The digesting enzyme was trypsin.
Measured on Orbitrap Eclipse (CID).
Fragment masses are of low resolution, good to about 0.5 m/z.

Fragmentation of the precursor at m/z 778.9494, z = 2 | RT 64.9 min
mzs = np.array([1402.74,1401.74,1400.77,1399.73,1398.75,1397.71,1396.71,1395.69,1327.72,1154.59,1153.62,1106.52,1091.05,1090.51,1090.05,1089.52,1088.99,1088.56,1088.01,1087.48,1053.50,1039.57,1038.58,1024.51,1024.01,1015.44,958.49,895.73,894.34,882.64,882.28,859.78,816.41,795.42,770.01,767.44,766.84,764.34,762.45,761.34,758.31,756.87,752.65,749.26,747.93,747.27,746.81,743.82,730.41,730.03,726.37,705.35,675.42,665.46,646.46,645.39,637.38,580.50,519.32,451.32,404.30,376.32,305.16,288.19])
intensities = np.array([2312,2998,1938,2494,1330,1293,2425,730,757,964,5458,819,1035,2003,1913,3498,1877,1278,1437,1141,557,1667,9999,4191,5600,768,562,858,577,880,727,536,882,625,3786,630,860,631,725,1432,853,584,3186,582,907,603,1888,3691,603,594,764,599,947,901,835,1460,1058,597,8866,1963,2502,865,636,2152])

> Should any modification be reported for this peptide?
Yes, report a TMTpro tag on the N-terminus and a TMTpro tag on K9.

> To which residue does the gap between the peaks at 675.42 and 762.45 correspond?
The gap comes to 87.03. The residue that fits is serine (S), residue mass 87.03.

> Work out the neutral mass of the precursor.
1555.884 Da, where the mass equals 2 times (m/z − 1.00728).

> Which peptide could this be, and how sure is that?
[+304.2071]-VDGVSGTWK[+304.2071] - 99%

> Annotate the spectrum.
376.32 (a1) | 404.30 (b1) | 451.32 (y1) | 519.32 (b2) | 637.38 (y2) | 675.42 (b4) | 762.45 (b5) | 770.01 (prec-H2O 2+) | 795.42 (y4) | 882.64 (y5) | 1038.58 (y7) | 1039.57 (y7 13C) | 1088.56 (b8-H2O) | 1106.52 (b8) | 1153.62 (y8) | 1154.59 (y8 13C)

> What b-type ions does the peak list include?
b1, b2, b4, b5 and b8.

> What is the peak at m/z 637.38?
m/z 637.38 is identified as y2, representing the last 2 residues (WK), charge 1+.

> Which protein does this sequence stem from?
Circadian input-output histidine kinase CikA (KY5_5876, A0A291QHD3), residues 576 to 584.

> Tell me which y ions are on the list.
y1, y2, y4, y5, y7 and y8.